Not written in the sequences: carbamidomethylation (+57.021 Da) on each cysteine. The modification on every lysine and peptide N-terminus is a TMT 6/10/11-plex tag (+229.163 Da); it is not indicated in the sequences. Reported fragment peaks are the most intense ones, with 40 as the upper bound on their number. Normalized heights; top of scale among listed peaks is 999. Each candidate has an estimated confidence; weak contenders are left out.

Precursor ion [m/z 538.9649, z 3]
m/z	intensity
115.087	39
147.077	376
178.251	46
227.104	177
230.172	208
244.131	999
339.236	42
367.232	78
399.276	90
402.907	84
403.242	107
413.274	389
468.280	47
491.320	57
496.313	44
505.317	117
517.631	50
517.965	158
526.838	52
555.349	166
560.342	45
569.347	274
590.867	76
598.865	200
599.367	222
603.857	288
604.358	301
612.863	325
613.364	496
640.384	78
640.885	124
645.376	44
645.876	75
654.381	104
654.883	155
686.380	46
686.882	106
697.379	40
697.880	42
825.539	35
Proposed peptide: HTKPSQSM[Oxidation]PQ
Match confidence: 99%
Modified residues: oxidation on M8; Explained intensity: 60%; Backbone bonds with an ion: 8 of 9; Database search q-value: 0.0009; Peptide ends: one end was not made by the enzyme; Order not shown by the fragments: P4-S5
Interpreted peaks: y1 (147.077), y2-NH3 (227.104), whole tag (230.172), y2 (244.131), a1 (339.236), b1 (367.232), b3++ (413.274), b2 (468.280), b5-H2O++ (496.313), b5++ (505.317), prec-CH4SO+++ (517.631), b6-H2O++ (560.342), b6++ (569.347), b7-H2O++ (603.857), b7-H2O++ isotope (604.358), b7++ (612.863), b8++ (686.380), b3 (825.539)

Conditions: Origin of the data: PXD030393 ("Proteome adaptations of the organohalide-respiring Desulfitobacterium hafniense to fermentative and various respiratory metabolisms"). The sample was taken from Desulfitobacterium hafniense DCB-2. The sample: strain: DCB-2; material: cells; extract: OFF-Gel peptide fraction; fraction: 12. The protein sample was treated with trypsin for digestion. The instrument was Orbitrap Fusion Lumos, and the fragmentation method was HCD.